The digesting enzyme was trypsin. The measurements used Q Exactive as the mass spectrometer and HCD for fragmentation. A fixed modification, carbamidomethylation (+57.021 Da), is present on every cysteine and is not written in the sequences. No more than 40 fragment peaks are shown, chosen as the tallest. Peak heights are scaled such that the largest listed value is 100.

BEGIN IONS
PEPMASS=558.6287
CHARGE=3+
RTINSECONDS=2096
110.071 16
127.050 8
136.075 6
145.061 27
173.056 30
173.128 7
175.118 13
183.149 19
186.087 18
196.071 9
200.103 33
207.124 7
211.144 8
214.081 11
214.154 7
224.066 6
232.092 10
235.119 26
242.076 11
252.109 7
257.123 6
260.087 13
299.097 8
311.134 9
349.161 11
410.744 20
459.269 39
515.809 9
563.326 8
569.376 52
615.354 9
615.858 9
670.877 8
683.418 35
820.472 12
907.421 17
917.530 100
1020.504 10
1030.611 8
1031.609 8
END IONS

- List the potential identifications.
  DGSGQAQLPHNPLLAR
ID confidence: very strong, 99%

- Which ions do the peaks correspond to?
  110.071 → immonium H
145.061 → a2
173.056 → b2
175.118 → y1
183.149 → int LP-CO
186.087 → int GQ
200.103 → int QA
207.124 → int PH-CO
211.144 → int LP
232.092 → a3
235.119 → int PH
242.076 → b3-H2O
252.109 → int HN
257.123 → int GQA
260.087 → b3
299.097 → b4-H2O
349.161 → int PHN
410.744 → y7 2+
459.269 → y8 2+
515.809 → y9 2+
569.376 → y5
615.354 → y11 2+
615.858 → y11 2+ M+1
670.877 → y12-NH3 2+
683.418 → y6
820.472 → y7
917.530 → y8
1030.611 → y9
1031.609 → y9 M+1

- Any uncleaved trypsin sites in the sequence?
  Missed sites: 0.

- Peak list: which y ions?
  y1, y5, y6, y7, y8, y9 and y11.

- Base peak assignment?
  m/z 917.530 represents y8, namely the last 8 residues (PHNPLLAR), charge 1+.

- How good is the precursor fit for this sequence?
  Taking 558.6288 as the calculated m/z, the error equals -0.1 ppm.